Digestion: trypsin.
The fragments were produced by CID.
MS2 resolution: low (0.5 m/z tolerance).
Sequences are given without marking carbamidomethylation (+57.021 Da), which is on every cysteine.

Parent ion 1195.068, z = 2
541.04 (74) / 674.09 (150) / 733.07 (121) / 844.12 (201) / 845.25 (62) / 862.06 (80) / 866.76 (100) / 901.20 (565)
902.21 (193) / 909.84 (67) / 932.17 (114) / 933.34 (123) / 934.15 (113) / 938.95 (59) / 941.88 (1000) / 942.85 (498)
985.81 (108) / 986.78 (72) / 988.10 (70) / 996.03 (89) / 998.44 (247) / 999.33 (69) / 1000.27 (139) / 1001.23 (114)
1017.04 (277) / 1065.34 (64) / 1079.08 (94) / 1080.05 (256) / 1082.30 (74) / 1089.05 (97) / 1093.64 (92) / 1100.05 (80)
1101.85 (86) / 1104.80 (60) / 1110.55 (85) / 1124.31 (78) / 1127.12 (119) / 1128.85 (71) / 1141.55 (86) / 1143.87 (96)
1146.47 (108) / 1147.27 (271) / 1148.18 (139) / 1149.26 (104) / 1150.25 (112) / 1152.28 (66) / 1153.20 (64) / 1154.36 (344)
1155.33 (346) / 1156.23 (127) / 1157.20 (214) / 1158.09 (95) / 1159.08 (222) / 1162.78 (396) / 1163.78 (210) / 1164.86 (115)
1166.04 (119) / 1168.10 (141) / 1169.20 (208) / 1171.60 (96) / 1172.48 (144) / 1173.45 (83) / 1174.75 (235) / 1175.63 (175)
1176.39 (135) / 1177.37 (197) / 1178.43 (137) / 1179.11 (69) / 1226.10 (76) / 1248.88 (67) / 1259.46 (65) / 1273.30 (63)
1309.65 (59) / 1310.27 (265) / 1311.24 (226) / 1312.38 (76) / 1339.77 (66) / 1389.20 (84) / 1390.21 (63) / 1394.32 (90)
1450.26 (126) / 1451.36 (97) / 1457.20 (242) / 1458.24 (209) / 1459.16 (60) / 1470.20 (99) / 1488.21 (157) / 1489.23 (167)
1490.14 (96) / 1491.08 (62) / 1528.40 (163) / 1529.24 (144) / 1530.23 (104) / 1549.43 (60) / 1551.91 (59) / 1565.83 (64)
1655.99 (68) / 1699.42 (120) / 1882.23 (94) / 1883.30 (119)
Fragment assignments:
674.09	y6+
901.20	y9+ +GGI
1000.27	y10+ +V
1147.27	y11+ +M(+15.99)
1310.27	y12+ +Y
1528.40	y14+ +AF
941.88	y17++ +PEQ
998.44	y18++ +L
733.07	b6+
932.17	b8+ +QA
1079.08	b9+ +F
1389.20	b11+ +YM(+15.99)
1488.21	b12+ +V
541.04	y5-H2O+
1470.20	b12-H2O+
844.12	y8+ or b7-NH3+
902.21	y9+ iso1
1148.18	y11+ iso1
1311.24	y12+ iso1
1390.21	b11+ iso1
1489.23	b12+ iso1
1529.24	y14+ iso1
Candidates:
#1 YDDLPEQAFYM(+15.99)VGGIDEVIAK (0.99)
Mods: oxidation on M11; Calculated monoisotopic mass: 2388.1195 Da; Explained intensity: 33%; Bonds covered: 10 of 20; Residues the ladder does not order: Y1-D3, P5-E6, G13-I15, D16-K21